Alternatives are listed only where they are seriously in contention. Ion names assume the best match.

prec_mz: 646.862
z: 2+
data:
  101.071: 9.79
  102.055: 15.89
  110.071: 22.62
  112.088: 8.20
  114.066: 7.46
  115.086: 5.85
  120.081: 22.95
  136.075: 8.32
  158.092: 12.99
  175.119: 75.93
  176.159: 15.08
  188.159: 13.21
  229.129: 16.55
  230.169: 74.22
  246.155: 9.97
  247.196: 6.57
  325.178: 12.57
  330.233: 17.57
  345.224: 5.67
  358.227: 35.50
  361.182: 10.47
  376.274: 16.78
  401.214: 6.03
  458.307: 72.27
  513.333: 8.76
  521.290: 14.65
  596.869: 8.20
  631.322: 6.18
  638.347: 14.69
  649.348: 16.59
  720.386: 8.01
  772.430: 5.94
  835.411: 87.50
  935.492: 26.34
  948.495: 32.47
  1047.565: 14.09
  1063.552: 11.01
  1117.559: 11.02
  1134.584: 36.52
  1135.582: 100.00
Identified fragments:
- 175.12: y1
- 246.16: y2
- 345.22: y3
- 458.31: y4
- 772.43: y7
- 935.49: y8
- 358.23: b1
- 521.29: b2
- 649.35: b3
- 720.39: b4
- 835.41: b5
- 948.50: b6
- 1047.57: b7
- 158.09: y1-NH3
- 229.13: y2-NH3
- 330.23: a1
- 638.35: prec-NH3++
- 101.07: imm(Q)
- 112.09: imm(R-NH3)
- 136.08: imm(Y)
- 230.17: tag ion
Top hit: (tmt)-QYQADLVAR (very strong)
Calculated mass: 1291.7087 Da; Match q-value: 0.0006; Measured neutral mass: 1291.709 Da

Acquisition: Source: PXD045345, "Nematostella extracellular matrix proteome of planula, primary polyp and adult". The sample was taken from Nematostella vectensis. The sample: material: decellularized mesoglea (extracellular matrix). Proteolytic enzyme: trypsin. MS used: Q Exactive.